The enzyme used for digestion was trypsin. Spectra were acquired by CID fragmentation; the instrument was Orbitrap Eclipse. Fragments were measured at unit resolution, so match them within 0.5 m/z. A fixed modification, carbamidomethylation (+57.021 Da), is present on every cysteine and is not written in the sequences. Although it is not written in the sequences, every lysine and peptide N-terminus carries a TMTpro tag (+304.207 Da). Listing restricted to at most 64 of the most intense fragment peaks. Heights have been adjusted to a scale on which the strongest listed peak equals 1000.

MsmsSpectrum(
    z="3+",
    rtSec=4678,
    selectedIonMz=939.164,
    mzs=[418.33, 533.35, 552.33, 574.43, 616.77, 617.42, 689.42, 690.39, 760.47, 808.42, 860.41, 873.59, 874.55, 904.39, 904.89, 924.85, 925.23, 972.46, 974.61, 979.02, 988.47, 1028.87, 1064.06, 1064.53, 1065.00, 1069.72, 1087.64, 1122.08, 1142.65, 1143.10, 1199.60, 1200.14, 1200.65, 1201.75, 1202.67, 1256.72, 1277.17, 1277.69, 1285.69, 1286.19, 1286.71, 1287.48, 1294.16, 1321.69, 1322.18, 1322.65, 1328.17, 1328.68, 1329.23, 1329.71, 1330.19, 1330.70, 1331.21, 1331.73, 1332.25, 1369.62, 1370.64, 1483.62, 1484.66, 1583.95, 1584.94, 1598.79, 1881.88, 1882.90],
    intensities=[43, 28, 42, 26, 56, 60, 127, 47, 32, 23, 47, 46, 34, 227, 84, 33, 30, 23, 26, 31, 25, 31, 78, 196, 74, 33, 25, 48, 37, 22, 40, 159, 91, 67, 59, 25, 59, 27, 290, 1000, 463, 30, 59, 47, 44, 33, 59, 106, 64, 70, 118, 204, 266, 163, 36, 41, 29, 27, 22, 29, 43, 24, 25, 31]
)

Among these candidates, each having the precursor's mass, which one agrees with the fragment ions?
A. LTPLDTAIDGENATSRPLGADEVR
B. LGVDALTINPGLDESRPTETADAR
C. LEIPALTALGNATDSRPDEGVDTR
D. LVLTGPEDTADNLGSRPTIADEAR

Result: B, LGVDALTINPGLDESRPTETADAR.

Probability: 0.99
Fragment annotation: 1285.69 is b22^2, 1330.70 is y12-NH3, 1064.53 is y20^2, 689.42 is b4, 616.77 is y11^2, 690.39 is b4 13C, 860.41 is y8, 873.59 is b6, 418.33 is b1, 552.33 is y10^2, 1199.60 is y23^2, 1069.72 is b8-H2O, 760.47 is b5, 1028.87 is y19^2, 1583.95 is b13, 533.35 is y5, 974.61 is b7, 574.43 is b3, 1087.64 is b8